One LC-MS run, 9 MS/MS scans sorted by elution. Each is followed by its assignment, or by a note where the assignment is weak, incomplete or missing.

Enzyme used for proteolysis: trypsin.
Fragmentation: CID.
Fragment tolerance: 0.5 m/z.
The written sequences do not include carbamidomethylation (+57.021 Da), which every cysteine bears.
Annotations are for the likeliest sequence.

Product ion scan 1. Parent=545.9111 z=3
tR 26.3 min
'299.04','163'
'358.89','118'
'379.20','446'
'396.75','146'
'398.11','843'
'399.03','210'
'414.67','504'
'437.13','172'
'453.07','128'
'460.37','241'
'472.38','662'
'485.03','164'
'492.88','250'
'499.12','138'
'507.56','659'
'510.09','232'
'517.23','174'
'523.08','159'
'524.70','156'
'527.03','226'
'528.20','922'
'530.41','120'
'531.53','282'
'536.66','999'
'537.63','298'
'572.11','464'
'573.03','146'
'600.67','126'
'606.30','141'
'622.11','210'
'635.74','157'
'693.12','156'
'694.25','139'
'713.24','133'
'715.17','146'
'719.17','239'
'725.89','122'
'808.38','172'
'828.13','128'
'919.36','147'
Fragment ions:
m/z 622.11: y_6
m/z 693.12: y_7 +A
m/z 808.38: y_8 +D
m/z 379.20: b_7(2+)
m/z 828.13: b_8 +A
m/z 414.67: b_8(2+)
m/z 472.38: b_9(2+) +D
m/z 507.56: b_10(2+) +A
m/z 572.11: b_11(2+) +Q[Deamidated]
m/z 600.67: b_12(2+) +G
Best hit: RHSGDFGADAQ[Deamidated]GAMSK
Confidence: good
Chemical formula: C66H102N22O25S | Mass error: +0.5 ppm

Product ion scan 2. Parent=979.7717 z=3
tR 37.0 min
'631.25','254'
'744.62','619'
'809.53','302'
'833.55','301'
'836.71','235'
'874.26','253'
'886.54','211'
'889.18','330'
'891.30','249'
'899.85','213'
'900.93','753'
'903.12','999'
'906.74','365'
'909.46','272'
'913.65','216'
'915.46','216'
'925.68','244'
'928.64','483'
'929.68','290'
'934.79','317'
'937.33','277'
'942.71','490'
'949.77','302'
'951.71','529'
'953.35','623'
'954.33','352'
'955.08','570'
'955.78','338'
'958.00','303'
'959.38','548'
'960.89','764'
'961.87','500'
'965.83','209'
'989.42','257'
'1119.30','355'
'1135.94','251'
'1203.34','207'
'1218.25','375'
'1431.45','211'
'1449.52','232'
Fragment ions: none made
Best hit: not identified

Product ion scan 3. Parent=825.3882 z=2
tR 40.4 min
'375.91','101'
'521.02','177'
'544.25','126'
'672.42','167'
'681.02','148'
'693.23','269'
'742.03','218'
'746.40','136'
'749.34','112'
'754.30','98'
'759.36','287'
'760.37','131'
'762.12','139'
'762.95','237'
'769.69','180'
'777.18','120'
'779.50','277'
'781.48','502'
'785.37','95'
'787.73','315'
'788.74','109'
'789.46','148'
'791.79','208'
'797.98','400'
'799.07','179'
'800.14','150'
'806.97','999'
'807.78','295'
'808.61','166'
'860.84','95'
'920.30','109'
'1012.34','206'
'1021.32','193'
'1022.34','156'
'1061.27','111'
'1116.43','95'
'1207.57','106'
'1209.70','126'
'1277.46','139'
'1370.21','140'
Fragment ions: none made
Best hit: no reliable match

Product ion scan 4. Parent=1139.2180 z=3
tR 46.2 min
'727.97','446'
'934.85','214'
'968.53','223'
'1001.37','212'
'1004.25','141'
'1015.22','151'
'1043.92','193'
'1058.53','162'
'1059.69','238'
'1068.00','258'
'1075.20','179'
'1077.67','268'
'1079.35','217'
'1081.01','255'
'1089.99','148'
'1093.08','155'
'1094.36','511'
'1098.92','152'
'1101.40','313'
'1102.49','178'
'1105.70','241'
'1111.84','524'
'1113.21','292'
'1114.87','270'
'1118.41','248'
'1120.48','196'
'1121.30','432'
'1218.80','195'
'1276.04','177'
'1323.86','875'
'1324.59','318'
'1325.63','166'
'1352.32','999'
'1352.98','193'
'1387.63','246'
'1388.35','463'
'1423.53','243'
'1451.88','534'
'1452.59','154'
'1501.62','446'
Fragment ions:
m/z 934.85: y_20(2+)
m/z 1218.80: y_27(2+)
m/z 1323.86: y_29(2+) +PP[Oxidation]
m/z 1352.32: y_30(2+) +G
m/z 1387.63: y_31(2+) +A
m/z 1423.53: y_32(2+) +A
m/z 1451.88: y_33(2+) +G
m/z 1501.62: y_34(2+) +V
m/z 1001.37: y_34(3+)
m/z 1043.92: y_36(3+) +GA
m/z 1120.48: y_38(3+) +ND
m/z 1093.08: b_26-H2O(2+)
m/z 727.97: y_24(3+) or y_16(2+)
m/z 968.53: y_10-H2O or y_33(3+)
Best hit: GNDGAVGAAGPP[Oxidation]GPTGPTGPP[Oxidation]GFP[Oxidation]GAVGAKGEAGP[Oxidation]QGAR
Confidence: speculative
Competing matches: GNDGAVGAAGPPGPTGP[Oxidation]TGPP[Oxidation]GFP[Oxidation]GAVGAKGEAGP[Oxidation]QGAR - speculative

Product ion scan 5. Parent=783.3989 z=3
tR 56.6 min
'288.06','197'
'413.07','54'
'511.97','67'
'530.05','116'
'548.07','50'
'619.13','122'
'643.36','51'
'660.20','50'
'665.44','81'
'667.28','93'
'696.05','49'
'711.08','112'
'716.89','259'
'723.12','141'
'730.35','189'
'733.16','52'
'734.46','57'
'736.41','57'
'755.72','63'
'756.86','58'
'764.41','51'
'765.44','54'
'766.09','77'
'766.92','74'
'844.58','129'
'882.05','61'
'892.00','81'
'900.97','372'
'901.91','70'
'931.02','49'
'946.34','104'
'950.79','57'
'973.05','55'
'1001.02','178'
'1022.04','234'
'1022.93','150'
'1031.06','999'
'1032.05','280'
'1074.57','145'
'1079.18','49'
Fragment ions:
m/z 288.06: y_2 +LR
m/z 660.20: y_5 +KED
m/z 530.05: y_9(2+)
m/z 723.12: y_12(2+) +N[Deamidated]RD
m/z 844.58: y_14(2+) +DQ
m/z 900.97: y_15(2+) +I
m/z 950.79: y_16(2+) +V
m/z 1001.02: y_17(2+) +T
m/z 1074.57: y_18(2+) +F
m/z 716.89: y_18(3+)
m/z 1031.06: b_18(2+)
m/z 892.00: y_15-H2O(2+)
m/z 1022.04: b_18-H2O(2+)
m/z 665.44: y_11(2+) or b_12-H2O(2+)
Best hit: EAFTVIDQN[Deamidated]RDGIIDKEDLR
Confidence: fair
Competing matches: EAFTVIDQ[Deamidated]NRDGIIDKEDLR - speculative

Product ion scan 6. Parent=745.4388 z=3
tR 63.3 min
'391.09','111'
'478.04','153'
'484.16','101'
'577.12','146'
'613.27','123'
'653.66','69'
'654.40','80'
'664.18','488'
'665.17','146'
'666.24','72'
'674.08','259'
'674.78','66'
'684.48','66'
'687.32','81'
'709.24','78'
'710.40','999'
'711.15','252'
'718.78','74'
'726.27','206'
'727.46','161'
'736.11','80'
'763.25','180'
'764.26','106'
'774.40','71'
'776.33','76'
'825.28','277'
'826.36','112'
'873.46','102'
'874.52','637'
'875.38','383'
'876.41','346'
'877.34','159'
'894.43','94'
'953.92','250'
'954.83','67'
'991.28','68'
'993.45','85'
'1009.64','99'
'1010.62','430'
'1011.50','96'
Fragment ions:
m/z 776.33: y_14(2+)
m/z 613.27: b_6
m/z 684.48: b_7 +A
m/z 709.24: b_14(2+)
m/z 1010.62: y_9-H2O
m/z 1011.50: y_9-H2O+i
Best hit: IPISTTAPPIQSPLPVIPHQK
Confidence: tentative

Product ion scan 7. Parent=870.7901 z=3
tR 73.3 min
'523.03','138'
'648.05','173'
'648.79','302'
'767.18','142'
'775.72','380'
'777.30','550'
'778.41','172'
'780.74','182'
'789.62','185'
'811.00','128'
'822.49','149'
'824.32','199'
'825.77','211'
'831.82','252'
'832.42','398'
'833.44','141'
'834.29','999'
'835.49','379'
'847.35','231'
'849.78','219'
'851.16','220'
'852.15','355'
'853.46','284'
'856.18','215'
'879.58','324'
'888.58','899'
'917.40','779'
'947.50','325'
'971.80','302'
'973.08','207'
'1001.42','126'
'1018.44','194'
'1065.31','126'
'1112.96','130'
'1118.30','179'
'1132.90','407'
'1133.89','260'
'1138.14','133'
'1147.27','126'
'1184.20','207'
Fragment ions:
m/z 777.30: y_7
m/z 834.29: y_8 +G
m/z 947.50: y_9 +L
m/z 853.46: b_7
m/z 1065.31: b_9 +DP
m/z 775.72: b_13(2+)
m/z 831.82: b_14(2+) +L
m/z 888.58: b_15(2+) +L
m/z 917.40: b_16(2+) +G
m/z 1132.90: b_20(2+)
m/z 778.41: y_7+i
m/z 835.49: y_8+i
Best hit: DFIYVSQDPKDQLLLGPTYATPK selected as M+1
Confidence: fair
Competing matches: DFIYVSQDPKDQ[Deamidated]LLLGPTYATPK - speculative

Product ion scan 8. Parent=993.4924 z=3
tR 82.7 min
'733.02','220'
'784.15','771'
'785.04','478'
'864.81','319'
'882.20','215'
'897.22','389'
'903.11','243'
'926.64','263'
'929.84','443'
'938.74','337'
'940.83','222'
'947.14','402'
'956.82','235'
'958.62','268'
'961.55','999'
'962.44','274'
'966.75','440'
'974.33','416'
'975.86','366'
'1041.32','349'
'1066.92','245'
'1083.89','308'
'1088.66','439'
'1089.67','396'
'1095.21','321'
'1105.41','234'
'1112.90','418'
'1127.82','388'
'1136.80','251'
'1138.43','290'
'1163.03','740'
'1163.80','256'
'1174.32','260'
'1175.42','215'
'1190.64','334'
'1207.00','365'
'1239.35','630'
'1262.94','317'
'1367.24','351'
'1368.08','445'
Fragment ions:
m/z 784.15: y_6
m/z 897.22: y_7 +I
m/z 1367.24: y_24(2+)
m/z 1239.35: b_11
m/z 733.02: b_13(2+) +IL
m/z 1041.32: b_19(2+)
m/z 1190.64: b_22(2+) +IGE
m/z 1088.66: y_19(2+) or b_20-H2O(2+)
m/z 785.04: y_6+i
Best hit: IMSENLLTSIHILNVDTADIGEYQCK selected as M+1
Confidence: tentative

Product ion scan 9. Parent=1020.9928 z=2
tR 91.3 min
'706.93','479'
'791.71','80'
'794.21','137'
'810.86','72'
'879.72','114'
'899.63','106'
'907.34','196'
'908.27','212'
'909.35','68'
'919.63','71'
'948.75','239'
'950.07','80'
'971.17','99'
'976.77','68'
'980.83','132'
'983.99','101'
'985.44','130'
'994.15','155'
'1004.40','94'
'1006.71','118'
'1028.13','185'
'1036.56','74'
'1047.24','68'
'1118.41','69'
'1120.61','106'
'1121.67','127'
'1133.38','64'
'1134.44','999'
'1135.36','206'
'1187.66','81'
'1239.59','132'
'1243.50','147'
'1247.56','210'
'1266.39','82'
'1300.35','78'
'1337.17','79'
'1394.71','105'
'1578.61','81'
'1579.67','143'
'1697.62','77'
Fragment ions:
m/z 1134.44: y_10
m/z 1247.56: y_11 +L
m/z 794.21: b_6
m/z 907.34: b_7 +L
m/z 1004.40: b_8 +P
m/z 1266.39: b_10 +MM
m/z 1578.61: b_13 +QAI
m/z 1118.41: b_9-NH3
m/z 1394.71: y_12 or b_11
Best hit: IEFEQFLPMMQAISNN[Deamidated]K
Confidence: speculative
Competing matches: IEFEQFLPMMQ[Deamidated]AISNNK - speculative; IEFEQFLPMMQAISN[Deamidated]NK - speculative